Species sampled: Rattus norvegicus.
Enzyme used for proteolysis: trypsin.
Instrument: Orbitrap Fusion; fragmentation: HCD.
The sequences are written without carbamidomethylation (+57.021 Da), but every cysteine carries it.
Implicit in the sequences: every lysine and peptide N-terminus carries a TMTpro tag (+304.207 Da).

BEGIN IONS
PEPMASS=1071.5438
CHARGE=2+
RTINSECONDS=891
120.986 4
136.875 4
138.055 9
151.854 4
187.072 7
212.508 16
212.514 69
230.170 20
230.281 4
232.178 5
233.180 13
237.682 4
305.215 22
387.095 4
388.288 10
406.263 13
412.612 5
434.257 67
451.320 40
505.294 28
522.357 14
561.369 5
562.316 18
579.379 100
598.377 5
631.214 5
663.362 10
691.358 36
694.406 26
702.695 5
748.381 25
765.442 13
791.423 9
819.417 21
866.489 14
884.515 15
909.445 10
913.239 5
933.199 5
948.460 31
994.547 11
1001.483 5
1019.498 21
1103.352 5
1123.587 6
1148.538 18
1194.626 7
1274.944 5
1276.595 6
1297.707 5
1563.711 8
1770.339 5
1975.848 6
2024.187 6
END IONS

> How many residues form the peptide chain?
Residue count: 17.

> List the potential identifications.
EAGEGAEAEGATADGAK
Probability: 99%

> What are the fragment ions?
* 451.320 = y1
* 522.357 = y2
* 579.379 = y3
* 694.406 = y4
* 765.442 = y5
* 866.489 = y6
* 994.547 = y8
* 1123.587 = y9
* 1194.626 = y10
* 434.257 = b1
* 505.294 = b2
* 562.316 = b3
* 691.358 = b4
* 748.381 = b5
* 819.417 = b6
* 948.460 = b7
* 1019.498 = b8
* 1148.538 = b9
* 1276.595 = b11
* 1563.711 = b14
* 561.369 = y3-H2O
* 1001.483 = b8-H2O
* 406.263 = a1
* 663.362 = a4
* 791.423 = a6
* 187.072 = internal GE
* 305.215 = tag ion

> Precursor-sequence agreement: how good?
Theoretical m/z = 1071.5440, thus error = -0.1 ppm.